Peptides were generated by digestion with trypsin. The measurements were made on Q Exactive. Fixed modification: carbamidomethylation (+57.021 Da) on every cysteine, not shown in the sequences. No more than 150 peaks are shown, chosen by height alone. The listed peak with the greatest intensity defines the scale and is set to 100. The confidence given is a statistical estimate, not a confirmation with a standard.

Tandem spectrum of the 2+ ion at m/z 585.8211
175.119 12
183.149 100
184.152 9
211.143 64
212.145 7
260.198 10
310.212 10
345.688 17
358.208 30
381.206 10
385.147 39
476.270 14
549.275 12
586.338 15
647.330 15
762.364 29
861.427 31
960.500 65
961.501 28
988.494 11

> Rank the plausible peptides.
PIVVDGNSELK
Estimated probability: 0.99

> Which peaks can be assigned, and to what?
183.15 -> a2; 184.15 -> a2 iso1; 211.14 -> b2; 212.15 -> b2 iso1; 260.20 -> y2; 310.21 -> b3; 476.27 -> y4; 647.33 -> y6; 762.36 -> y7; 861.43 -> y8; 960.50 -> y9; 961.50 -> y9 iso1

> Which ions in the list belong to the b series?
b2 and b3.

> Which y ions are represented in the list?
y2, y4, y6, y7, y8 and y9.

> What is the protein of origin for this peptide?
NAD kinase (nadK, Q9HZC0), residues 219 to 229.